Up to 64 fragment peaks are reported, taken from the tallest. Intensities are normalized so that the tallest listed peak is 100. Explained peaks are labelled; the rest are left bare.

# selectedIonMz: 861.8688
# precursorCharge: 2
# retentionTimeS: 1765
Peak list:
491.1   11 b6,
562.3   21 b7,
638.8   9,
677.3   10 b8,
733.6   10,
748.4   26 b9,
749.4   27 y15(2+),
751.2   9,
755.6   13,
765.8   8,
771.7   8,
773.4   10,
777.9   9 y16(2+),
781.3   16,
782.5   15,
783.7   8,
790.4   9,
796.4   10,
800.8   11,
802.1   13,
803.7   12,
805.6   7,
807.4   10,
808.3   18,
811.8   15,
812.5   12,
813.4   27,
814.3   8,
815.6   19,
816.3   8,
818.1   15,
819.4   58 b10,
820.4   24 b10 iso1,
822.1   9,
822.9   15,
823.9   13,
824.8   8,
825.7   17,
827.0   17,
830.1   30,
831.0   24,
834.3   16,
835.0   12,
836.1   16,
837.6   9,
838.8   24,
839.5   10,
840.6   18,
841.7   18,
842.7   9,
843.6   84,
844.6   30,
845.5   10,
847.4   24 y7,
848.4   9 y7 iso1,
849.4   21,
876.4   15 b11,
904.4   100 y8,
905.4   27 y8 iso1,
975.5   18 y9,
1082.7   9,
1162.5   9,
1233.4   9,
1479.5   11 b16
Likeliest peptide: [Gln->pyro-Glu]-QGGPPAADAAGPDDM[Oxidation]EPK
Assignment confidence: very high
Modified residues: cyclisation to pyroglutamate on the N-terminus and oxidation on M15 | Molecular formula: C71H107N19O29S | Intensity explained: 35% | Backbone bonds with an ion: 9 of 17 | Protein: Sarcospan (SSPN, Q14714) | Location: 13-30 | Protein's organism: Homo sapiens

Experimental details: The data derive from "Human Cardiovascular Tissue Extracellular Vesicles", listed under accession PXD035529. Proteins were subjected to digestion with trypsin. Instrument: Orbitrap Fusion Lumos, CID. Fragments were measured at unit resolution, so match them within 0.5 m/z.